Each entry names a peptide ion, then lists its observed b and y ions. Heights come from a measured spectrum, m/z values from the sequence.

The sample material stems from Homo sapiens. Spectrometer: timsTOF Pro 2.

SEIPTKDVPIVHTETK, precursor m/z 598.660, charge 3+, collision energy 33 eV
BEGIN PEAKS
'217.082','46' (b2)
'330.166','27' (b3)
'357.693','56' (y6(2+))
'377.203','25' (y3)
'427.219','16' (b4)
'435.732','41' (b8(2+))
'462.761','27' (y8(2+))
'478.251','29' (y4)
'512.295','18' (y9(2+))
'540.800','66' (b10(2+))
'615.310','62' (y5)
'633.856','34' (y11(2+))
'684.380','21' (y12(2+))
'714.378','33' (y6)
'732.906','100' (y13(2+))
'771.388','28' (b7)
'773.909','44' (b14(2+))
'789.448','67' (y14(2+))
'827.462','38' (y7)
'870.457','19' (b8)
'924.515','27' (y8)
'967.509','22' (b9)
'1023.583','20' (y9)
'1080.594','24' (b10)
'1138.610','22' (y10)
'1179.662','17' (b11)
'1266.705','27' (y11)
END PEAKS

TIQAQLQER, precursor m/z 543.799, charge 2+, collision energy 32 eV
BEGIN PEAKS
'304.162','39' (y2)
'343.198','31' (b3)
'414.235','36' (b4)
'432.220','22' (y3)
'542.293','34' (b5)
'545.304','82' (y4)
'673.363','50' (y5)
'744.400','51' (y6)
'872.458','100' (y7)
'985.543','9' (y8)
END PEAKS

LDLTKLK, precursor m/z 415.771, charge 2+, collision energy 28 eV
BEGIN PEAKS
'229.118','48' (b2)
'260.197','50' (y2)
'388.292','54' (y3)
'443.250','56' (b4)
'489.340','29' (y4)
'717.451','100' (y6)
END PEAKS

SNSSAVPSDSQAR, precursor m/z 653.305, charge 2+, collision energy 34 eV
BEGIN PEAKS
'447.183','36' (b5)
'546.252','30' (b6)
'576.274','59' (y5)
'663.306','83' (y6)
'760.358','100' (y7)
'859.427','44' (y8)
'930.464','48' (y9)
'1017.496','24' (y10)
END PEAKS

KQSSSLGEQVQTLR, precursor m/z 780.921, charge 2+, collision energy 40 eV
BEGIN PEAKS
'257.161','19' (b2)
'344.193','47' (b3)
'389.251','48' (y3)
'518.257','81' (b5)
'631.341','58' (b6)
'688.362','16' (b7)
'744.436','39' (y6)
'930.500','100' (y8)
'1043.584','34' (y9)
'1044.532','29' (b10)
'1130.616','33' (y10)
'1217.648','18' (y11)
'1304.680','42' (y12)
'1432.739','26' (y13)
END PEAKS

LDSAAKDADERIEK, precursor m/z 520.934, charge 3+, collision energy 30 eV
BEGIN PEAKS
'229.118','25' (b2)
'316.150','34' (b3)
'337.695','30' (y5(2+))
'430.727','28' (y7(2+))
'458.225','22' (b5)
'545.341','19' (y4)
'552.288','37' (y9(2+))
'586.320','19' (b6)
'587.807','33' (y10(2+))
'623.325','34' (y11(2+))
'666.841','100' (y12(2+))
'674.383','24' (y5)
'701.346','26' (b7)
'707.844','35' (b13(2+))
'724.355','47' (y13(2+))
'789.410','20' (y6)
'860.447','19' (y7)
'887.411','34' (b9)
'975.474','28' (y8)
'1103.569','4' (y9)
'1174.606','24' (y10)
END PEAKS

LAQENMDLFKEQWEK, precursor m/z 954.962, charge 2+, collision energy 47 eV
BEGIN PEAKS
'276.155','57' (y2)
'442.230','84' (b4)
'462.235','64' (y3)
'556.273','64' (b5)
'590.293','84' (y4)
'687.313','75' (b6)
'719.336','72' (y5)
'802.340','38' (b7)
'847.431','48' (y6)
'915.424','39' (b8)
'994.499','78' (y7)
'1107.583','100' (y8)
'1222.610','41' (y9)
'1353.651','47' (y10)
'1447.689','65' (b12)
'1467.694','66' (y11)
END PEAKS

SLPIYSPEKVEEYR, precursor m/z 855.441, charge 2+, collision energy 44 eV
BEGIN PEAKS
'298.176','61' (b3)
'338.182','33' (y2)
'411.260','46' (b4)
'467.225','40' (y3)
'574.324','35' (b5)
'596.267','48' (y4)
'661.356','62' (b6)
'695.336','62' (y5)
'823.431','43' (y6)
'952.473','40' (y7)
'1049.526','64' (y8)
'1114.614','29' (b10)
'1136.558','100' (y9)
'1299.622','27' (y10)
'1372.699','74' (b12)
'1412.706','15' (y11)
'1509.758','24' (y12)
END PEAKS

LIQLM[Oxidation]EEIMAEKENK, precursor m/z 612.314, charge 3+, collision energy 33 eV
BEGIN PEAKS
'355.234','74' (b3)
'390.198','58' (y3)
'468.318','55' (b4)
'610.795','58' (y10(2+))
'615.353','61' (b5)
'647.336','42' (y5)
'684.313','76' (y11(2+))
'718.373','100' (y6)
'740.855','60' (y12(2+))
'744.396','21' (b6)
'804.884','73' (y13(2+))
'849.413','83' (y7)
'861.426','38' (y14(2+))
'873.439','37' (b7)
'962.498','38' (y8)
'986.523','35' (b8)
'1091.540','29' (y9)
'1220.583','32' (y10)
'1367.618','21' (y11)
END PEAKS

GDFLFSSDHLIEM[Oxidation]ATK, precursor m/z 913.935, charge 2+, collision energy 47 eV
BEGIN PEAKS
'320.124','72' (b3)
'433.208','67' (b4)
'466.233','100' (y4)
'580.277','57' (b5)
'595.276','74' (y5)
'708.360','62' (y6)
'821.444','81' (y7)
'958.503','56' (y8)
'1006.427','46' (b9)
'1073.530','23' (y9)
'1119.510','49' (b10)
'1160.562','89' (y10)
'1232.595','50' (b11)
'1247.594','21' (y11)
'1361.637','23' (b12)
END PEAKS

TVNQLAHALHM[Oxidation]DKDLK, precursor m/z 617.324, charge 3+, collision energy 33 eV
BEGIN PEAKS
'315.166','60' (b3)
'503.319','59' (y4)
'543.296','62' (b10(2+))
'556.309','20' (b5)
'612.314','66' (y10(2+))
'627.346','81' (b6)
'647.832','82' (y11(2+))
'704.374','61' (y12(2+))
'765.381','53' (y6)
'768.404','48' (y13(2+))
'795.888','84' (b14(2+))
'825.425','100' (y14(2+))
'835.442','58' (b8)
'1015.524','38' (y8)
'1085.585','53' (b10)
'1223.620','54' (y10)
'1294.657','40' (y11)
END PEAKS